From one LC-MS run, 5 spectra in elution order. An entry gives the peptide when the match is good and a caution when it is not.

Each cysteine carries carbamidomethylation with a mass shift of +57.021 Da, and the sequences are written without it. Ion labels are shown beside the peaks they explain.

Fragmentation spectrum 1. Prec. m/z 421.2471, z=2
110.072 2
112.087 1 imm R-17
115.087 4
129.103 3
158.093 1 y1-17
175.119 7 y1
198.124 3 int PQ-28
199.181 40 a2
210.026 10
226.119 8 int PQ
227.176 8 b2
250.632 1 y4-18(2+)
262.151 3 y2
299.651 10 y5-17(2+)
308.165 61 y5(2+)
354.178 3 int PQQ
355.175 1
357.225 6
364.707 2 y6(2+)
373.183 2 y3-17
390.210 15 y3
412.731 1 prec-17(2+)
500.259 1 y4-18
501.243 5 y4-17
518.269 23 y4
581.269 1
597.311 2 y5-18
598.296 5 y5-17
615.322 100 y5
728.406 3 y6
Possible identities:
  ILPQQSR (confidence 98%)
Calculated mass: 840.4818 Da
Taxon: Saccharomyces cerevisiae
Residues the ladder does not order: none

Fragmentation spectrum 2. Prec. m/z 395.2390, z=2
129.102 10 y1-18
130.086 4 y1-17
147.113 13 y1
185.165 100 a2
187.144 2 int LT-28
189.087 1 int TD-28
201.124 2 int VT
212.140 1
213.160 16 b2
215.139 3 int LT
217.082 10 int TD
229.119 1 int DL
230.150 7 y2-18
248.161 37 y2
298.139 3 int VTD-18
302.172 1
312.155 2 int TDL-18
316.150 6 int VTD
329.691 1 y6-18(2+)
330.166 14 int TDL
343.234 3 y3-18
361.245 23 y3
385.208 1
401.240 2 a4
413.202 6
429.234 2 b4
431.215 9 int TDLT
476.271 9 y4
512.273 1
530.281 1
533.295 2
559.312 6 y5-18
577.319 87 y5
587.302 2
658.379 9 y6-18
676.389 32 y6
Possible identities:
  LVTDLTK (confidence 95%)
Calculated mass: 788.4644 Da
Residues the ladder does not order: none

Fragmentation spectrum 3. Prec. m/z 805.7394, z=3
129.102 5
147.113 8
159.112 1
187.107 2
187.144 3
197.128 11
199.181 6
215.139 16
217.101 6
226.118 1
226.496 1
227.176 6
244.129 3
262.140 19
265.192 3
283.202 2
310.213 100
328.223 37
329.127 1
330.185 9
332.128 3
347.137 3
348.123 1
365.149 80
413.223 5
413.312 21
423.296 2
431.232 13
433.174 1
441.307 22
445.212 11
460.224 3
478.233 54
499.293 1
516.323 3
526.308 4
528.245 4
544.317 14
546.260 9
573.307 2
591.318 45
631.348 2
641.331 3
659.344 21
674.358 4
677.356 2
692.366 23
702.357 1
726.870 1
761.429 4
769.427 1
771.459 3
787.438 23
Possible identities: none found

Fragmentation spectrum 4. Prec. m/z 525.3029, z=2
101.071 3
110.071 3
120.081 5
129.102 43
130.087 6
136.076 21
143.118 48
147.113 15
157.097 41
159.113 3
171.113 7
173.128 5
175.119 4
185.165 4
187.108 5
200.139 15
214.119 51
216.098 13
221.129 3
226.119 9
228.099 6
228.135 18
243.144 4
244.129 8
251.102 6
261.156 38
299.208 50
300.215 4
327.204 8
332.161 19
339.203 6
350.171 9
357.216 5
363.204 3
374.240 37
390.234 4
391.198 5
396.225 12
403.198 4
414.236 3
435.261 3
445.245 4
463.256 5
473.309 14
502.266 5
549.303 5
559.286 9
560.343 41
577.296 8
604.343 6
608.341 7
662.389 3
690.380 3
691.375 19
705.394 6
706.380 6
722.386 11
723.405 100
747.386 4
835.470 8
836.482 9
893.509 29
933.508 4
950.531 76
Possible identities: no peptide assigned

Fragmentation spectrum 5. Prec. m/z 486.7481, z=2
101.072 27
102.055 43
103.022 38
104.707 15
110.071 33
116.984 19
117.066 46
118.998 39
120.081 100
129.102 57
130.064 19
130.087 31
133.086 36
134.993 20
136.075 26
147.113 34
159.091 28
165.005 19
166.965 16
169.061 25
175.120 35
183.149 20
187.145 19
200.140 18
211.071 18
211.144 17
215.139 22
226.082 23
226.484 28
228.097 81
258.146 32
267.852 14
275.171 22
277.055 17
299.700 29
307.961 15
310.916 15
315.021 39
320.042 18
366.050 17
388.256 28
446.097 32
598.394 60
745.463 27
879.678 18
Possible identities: none found

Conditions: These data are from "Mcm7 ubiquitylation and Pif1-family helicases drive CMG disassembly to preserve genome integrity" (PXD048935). Sampled organism(s): Saccharomyces cerevisiae. The study asks which proteins partner with the F-box protein Dia2 of the SCF-Dia2 ubiquitin ligase in budding yeast, and which partners depend on the Dia2 TPR domain. Protein A-tagged Dia2 or Dia2∆TPR was immunoprecipitated from S-phase cell extracts. Controls were TAP tag alone and TAP-tagged Sld5 of the CMG helicase. IgG bead immunoprecipitation from S-phase yeast extracts; SDS-PAGE on 4-12% Bis-Tris gels; each lane cut into 40 slices, trypsin digested (GeLC40); LC-MS/MS on Orbitrap Exploris 480; Scaffold analysis. Recorded for this sample: strain: W303 background; material: cell extract immunoprecipitate; time: mid S-phase; extract: IgG immunoprecipitation, gel lane cut into 40 slices. The digesting enzyme was trypsin. Acquired on Orbitrap Exploris 480.